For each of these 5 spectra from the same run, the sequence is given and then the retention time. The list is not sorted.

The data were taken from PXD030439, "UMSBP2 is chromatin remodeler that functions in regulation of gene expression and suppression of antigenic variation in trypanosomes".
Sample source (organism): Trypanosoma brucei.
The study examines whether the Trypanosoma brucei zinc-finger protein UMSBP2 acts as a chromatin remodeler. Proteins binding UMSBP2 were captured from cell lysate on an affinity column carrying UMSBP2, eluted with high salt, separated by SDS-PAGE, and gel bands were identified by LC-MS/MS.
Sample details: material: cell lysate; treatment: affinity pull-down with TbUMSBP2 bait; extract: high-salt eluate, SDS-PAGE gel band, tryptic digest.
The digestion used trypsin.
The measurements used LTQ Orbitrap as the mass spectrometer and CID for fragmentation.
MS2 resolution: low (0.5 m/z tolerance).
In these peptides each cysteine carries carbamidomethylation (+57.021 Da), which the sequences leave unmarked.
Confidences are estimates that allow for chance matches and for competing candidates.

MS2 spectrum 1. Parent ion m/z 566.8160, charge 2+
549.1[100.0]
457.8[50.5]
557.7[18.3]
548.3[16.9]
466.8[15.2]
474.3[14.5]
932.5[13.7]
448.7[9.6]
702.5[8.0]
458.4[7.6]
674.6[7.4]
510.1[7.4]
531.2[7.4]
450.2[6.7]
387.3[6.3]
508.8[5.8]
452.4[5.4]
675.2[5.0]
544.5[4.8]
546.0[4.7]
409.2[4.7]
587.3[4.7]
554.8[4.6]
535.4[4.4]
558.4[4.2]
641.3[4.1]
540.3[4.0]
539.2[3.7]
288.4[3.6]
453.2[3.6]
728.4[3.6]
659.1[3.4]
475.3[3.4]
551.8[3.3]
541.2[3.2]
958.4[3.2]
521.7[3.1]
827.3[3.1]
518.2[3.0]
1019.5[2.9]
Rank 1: LSTEDLSVIR (prob. 99%)
Fragment assignments: 288.4 = y2; 387.3 = y3; 474.3 = y4; 587.3 = y5; 702.5 = y6; 932.5 = y8; 466.8 = y8++; 1019.5 = y9; 958.4 = b9; 457.8 = y8-H2O++; 641.3 = b6-H2O; 728.4 = b7-H2O; 557.7 = parent-H2O++; 475.3 = y4 M+1
Eluted at 29.1 min

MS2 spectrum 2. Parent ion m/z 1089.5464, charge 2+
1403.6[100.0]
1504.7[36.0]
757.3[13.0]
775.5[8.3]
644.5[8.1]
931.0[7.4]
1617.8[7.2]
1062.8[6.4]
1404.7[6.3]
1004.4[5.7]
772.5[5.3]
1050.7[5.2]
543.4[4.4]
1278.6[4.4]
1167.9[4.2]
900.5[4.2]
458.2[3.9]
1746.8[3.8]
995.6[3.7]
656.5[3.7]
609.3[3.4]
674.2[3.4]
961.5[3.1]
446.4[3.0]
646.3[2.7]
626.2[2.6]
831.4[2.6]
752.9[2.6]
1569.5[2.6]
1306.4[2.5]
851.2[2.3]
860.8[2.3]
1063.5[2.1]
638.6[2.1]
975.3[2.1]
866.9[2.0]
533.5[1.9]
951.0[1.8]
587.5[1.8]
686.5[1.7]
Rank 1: VAFGGEITPENYQYYSVIK (prob. 99%)
Fragment assignments: 446.4 = y4; 609.3 = y5; 772.5 = y6; 900.5 = y7; 1063.5 = y8; 1403.6 = y11; 1504.7 = y12; 752.9 = y12++; 1617.8 = y13; 1746.8 = y14; 931.0 = y16++; 1004.4 = y17++; 674.2 = b7; 775.5 = b8; 1278.6 = b12; 995.6 = y17-H2O++; 757.3 = b8-H2O; 646.3 = a7; 1404.7 = y11 M+1
Eluted at 36.1 min

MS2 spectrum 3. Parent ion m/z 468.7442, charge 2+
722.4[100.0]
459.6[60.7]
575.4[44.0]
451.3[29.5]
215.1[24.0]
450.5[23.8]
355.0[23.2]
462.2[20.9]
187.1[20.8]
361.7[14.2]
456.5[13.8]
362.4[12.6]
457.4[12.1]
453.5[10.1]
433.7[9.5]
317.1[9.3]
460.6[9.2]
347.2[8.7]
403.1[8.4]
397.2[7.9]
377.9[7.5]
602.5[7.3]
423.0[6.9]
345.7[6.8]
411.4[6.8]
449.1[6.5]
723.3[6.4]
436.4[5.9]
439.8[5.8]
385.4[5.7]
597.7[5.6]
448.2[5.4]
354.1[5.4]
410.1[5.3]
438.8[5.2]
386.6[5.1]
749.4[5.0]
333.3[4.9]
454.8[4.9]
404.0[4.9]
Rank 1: DVFIDTAR (prob. 99%)
Fragment assignments: 347.2 = y3; 462.2 = y4; 575.4 = y5; 722.4 = y6; 361.7 = y6++; 411.4 = y7++; 215.1 = b2; 187.1 = a2; 459.6 = parent-H2O++; 723.3 = y6 M+1
Eluted at 25.4 min

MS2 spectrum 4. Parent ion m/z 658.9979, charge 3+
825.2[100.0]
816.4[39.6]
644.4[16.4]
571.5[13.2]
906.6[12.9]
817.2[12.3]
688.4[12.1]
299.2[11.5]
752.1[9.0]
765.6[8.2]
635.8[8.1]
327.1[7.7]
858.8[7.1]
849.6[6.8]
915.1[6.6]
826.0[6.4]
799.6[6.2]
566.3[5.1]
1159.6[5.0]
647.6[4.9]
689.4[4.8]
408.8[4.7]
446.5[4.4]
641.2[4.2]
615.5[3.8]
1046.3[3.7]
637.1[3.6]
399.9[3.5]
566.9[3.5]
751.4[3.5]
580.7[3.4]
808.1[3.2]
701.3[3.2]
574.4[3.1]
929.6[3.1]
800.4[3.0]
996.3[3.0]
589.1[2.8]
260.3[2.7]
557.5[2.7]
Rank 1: YYFYHNTGLQNQSVLK (prob. 99%)
Fragment assignments: 260.3 = y2; 446.5 = y4; 574.4 = y5; 688.4 = y6; 816.4 = y7; 408.8 = y7++; 929.6 = y8; 751.4 = y13++; 825.2 = y14++; 327.1 = b2; 1159.6 = b9; 644.4 = b10++; 701.3 = b11++; 765.6 = b12++; 915.1 = b15++; 571.5 = b9-H2O++; 299.2 = a2; 635.8 = b10-NH3++ or b10-H2O++; 689.4 = y6 M+1; 817.2 = y7 M+1
Eluted at 29.6 min

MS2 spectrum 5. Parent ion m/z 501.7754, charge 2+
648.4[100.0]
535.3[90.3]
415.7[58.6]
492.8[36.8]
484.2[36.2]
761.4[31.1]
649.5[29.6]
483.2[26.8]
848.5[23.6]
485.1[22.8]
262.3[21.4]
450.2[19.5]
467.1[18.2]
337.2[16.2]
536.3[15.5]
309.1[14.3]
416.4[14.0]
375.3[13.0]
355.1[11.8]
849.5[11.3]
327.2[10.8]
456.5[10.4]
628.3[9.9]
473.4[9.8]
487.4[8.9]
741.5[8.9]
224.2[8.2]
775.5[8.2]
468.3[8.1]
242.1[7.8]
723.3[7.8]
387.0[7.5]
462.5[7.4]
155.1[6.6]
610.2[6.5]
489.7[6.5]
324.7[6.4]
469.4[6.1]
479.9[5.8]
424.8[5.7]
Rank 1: GPSILCLSR (prob. 99%)
Fragment assignments: 262.3 = y2; 375.3 = y3; 535.3 = y4; 648.4 = y5; 324.7 = y5++; 761.4 = y6; 848.5 = y7; 424.8 = y7++; 473.4 = y8++; 155.1 = b2; 242.1 = b3; 355.1 = b4; 468.3 = b5; 628.3 = b6; 741.5 = b7; 415.7 = y7-H2O++; 224.2 = b3-H2O; 337.2 = b4-H2O; 610.2 = b6-H2O; 723.3 = b7-H2O; 327.2 = a4; 492.8 = parent-H2O++; 536.3 = y4 M+1; 649.5 = y5 M+1; 849.5 = y7 M+1
Eluted at 29.1 min